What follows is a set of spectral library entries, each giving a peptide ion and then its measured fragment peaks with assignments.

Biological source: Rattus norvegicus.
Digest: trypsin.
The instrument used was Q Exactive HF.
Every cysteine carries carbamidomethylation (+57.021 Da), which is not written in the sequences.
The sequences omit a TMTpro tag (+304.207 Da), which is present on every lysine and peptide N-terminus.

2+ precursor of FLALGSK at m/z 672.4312
-----
110.071,185
120.081,359 imm F
230.170,163
233.180,112
242.114,99
246.127,156
305.215,212 whole tag
424.288,137 a1
426.214,124
451.320,223 y1
452.283,413 b1
532.342,132
534.284,257
538.352,118 y2
565.367,304 b2
595.374,384 y3
603.306,157
621.316,494
631.410,222
636.404,456 b3
708.458,266 y4
749.489,274 b4
759.469,307
768.385,240
769.388,309
779.495,258 y5
806.510,111 b5
830.506,327
851.422,94
852.425,321
869.433,106
870.435,238
892.579,178 y6
940.470,95
941.473,182
1010.494,289
1073.509,97
1182.717,885
1186.729,999
1343.855,963 prec
-----
Match confidence: strong
Close rivals: FIALGSK - very weak

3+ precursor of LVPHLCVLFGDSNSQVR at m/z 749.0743
-----
110.071,885 imm H
120.081,234 imm F
175.119,162 y1
235.119,111 PH internal
305.215,111 whole tag
323.225,261
418.299,219 b1
451.320,147
517.367,999 b2
614.420,201 b3
690.354,365 y6
712.367,109
723.484,288 a4
751.479,836 b4
786.425,196
825.450,160
857.465,395
862.401,401 y8
864.564,248 b5
933.585,253
970.549,196
996.599,225 a6
1009.471,595 y9
1024.595,534 b6
1095.667,136 a7
1122.555,503 y10
1123.662,171 b7
1196.696,224
1221.624,234 y11
1272.709,155
1276.721,112
1295.764,194
1381.654,358 y12
1407.848,144
1433.846,489
1465.871,123
1494.738,151 y13
1728.847,123 y15
2385.365,163
2615.465,121
-----
Match confidence: very strong